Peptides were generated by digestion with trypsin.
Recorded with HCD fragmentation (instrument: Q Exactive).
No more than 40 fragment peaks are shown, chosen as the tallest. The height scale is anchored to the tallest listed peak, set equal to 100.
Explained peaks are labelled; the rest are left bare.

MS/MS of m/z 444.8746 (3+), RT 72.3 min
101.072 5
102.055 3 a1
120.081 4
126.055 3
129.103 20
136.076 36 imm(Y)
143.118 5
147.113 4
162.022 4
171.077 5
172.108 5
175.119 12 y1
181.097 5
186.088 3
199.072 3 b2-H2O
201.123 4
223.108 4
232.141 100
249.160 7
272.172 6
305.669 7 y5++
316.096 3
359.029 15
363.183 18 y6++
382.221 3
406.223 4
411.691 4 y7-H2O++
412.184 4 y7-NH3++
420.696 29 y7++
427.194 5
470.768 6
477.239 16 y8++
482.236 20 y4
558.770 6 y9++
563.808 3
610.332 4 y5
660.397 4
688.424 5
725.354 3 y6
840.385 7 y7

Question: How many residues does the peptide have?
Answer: Its length is 11 residues.

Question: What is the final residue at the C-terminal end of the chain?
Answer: R, that is, arginine.

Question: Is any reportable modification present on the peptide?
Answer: None.

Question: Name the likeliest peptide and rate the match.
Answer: ESYIDDKGSYR (confidence 0.99)

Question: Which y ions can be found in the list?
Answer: y1, y4, y5, y6, y7, y8 and y9.

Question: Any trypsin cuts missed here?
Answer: Yes: after K7 (1 in all).